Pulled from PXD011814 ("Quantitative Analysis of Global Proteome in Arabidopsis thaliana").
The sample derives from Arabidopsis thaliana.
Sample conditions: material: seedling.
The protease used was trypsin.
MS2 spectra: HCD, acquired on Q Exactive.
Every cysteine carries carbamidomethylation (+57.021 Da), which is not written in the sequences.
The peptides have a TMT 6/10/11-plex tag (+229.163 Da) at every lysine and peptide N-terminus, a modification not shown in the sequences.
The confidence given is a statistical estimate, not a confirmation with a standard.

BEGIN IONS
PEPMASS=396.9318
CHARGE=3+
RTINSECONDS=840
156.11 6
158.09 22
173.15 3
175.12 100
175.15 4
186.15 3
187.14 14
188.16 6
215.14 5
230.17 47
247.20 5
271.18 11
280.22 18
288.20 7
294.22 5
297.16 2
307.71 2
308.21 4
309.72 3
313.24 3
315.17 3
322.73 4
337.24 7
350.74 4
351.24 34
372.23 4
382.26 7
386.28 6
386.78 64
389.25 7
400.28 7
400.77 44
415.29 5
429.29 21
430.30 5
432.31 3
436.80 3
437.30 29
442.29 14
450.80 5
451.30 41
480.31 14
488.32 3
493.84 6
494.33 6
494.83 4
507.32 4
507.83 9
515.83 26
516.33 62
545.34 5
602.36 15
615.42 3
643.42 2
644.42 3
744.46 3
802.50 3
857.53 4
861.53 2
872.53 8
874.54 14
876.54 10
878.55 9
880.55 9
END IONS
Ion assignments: 175.12 = y1 +R, 288.20 = y2 +L, 389.25 = y3 +T, 488.32 = y4 +V, 545.34 = y5 +G, 602.36 = y6 +G, 294.22 = b1 2+ +K, 322.73 = b2 2+ +G, 351.24 = b3 2+ +G, 400.77 = b4 2+ +V, 451.30 = b5 2+ +T, 158.09 = y1-NH3, 271.18 = y2-NH3, 372.23 = y3-NH3, 442.29 = b5-H2O 2+, 187.14 = internal-TL-CO, 215.14 = internal-TL, 315.17 = internal-GGVT, 230.17 = whole tag
Match: KGGVTLR
Posterior probability: 0.99
Calculated mass: 1187.7756 Da; Matched intensity: 47%; Bond coverage: 6 of 6; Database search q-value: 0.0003